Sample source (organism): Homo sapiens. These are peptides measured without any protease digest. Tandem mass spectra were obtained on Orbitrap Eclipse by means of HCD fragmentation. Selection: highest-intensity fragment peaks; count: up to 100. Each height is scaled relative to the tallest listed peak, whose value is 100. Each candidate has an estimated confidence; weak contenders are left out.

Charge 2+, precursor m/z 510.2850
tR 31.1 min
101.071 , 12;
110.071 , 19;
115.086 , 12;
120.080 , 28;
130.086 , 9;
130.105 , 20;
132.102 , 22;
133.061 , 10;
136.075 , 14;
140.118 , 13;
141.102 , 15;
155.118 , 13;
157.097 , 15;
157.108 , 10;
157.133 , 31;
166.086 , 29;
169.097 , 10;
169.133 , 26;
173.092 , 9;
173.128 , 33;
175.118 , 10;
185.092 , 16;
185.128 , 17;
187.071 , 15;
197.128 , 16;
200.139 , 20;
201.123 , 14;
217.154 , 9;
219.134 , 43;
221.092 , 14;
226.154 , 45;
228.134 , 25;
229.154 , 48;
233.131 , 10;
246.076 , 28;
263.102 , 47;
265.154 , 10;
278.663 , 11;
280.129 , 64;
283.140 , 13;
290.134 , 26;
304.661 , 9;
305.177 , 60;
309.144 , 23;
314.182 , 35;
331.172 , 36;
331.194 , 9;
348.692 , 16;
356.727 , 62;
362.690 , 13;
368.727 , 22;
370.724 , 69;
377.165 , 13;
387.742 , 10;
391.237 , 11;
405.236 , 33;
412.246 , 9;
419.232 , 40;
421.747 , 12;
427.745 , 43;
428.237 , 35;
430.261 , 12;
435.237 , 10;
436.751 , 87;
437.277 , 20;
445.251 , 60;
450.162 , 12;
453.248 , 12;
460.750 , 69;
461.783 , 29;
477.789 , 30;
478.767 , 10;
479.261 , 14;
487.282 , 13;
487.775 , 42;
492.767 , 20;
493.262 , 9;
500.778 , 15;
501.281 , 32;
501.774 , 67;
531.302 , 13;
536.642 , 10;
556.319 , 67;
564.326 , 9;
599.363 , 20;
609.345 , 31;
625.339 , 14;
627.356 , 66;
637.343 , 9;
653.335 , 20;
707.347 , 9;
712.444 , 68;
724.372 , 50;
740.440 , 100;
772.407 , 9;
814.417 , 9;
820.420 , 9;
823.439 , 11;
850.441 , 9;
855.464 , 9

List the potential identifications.
RSSPKALNF (very strong)

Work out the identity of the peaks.
  120.08 imm. F
  166.09 y1
  263.10 y2-NH3
  278.66 b5++
  280.13 y2
  305.18 b6-H2O++
  314.18 b6++
  331.17 b3
  370.72 b7++
  419.23 b8-NH3++
  427.75 b8++
  501.28 parent-H2O++
  501.77 parent-NH3++
  556.32 b5
  599.36 a6
  609.35 b6-H2O
  627.36 b6
  712.44 a7
  740.44 b7

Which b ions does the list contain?
b3, b5, b6, b7 and b8.

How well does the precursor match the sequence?
Calc. m/z 510.2853, error -0.5 ppm.

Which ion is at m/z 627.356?
You are looking at b6 at m/z 627.356, which corresponds to the first 6 residues (RSSPKA), charge 1+.